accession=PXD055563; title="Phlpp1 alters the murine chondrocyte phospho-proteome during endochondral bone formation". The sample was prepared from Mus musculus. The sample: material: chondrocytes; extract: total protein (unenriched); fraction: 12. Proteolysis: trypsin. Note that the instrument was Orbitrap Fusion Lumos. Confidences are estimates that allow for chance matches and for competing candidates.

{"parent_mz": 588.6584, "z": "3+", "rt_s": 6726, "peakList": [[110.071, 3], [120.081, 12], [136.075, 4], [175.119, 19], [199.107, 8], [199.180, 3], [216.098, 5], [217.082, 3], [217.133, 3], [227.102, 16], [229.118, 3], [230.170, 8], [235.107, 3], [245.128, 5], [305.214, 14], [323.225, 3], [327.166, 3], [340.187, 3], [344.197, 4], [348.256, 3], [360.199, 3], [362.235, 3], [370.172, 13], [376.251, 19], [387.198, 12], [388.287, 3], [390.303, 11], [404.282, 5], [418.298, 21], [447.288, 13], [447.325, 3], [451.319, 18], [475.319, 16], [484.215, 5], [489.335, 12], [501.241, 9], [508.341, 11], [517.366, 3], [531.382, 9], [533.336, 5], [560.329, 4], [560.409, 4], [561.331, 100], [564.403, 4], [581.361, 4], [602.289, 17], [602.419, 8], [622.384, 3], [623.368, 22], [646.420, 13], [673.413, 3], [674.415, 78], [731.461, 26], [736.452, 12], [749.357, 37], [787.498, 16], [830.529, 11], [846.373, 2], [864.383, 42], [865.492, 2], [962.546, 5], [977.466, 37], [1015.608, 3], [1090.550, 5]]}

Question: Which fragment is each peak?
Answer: 175.119 = y1 +R | 387.198 = y3 +PD | 501.241 = y4 +N | 602.289 = y5 +T | 749.357 = y6 +F | 864.383 = y7 +D | 977.466 = y8 +L | 1090.550 = y9 +L | 376.251 = b1 +(tmtpro)-A | 447.288 = b2 +A | 561.331 = b3 +N | 674.415 = b4 +L | 787.498 = b5 +L | 1015.608 = b7 +LD | 370.172 = y3-NH3 | 484.215 = y4-NH3 | 846.373 = y7-H2O | 348.256 = a1 | 533.336 = a3 | 646.420 = a4 | 216.098 = int. TN | 229.118 = int. LD | 120.081 = imm(F) | 305.214 = whole tag

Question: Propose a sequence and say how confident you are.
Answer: (tmtpro)-AANLLLDFTNPDR
Confidence in the match: near certain

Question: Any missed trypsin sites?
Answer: No site was missed.

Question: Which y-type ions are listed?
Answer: y1, y3, y4, y5, y6, y7, y8 and y9.

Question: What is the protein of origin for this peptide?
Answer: Serine/threonine-protein kinase VRK2 (Vrk2, Q8BN21), residues 169 to 181.

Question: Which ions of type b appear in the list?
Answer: b1, b2, b3, b4, b5 and b7.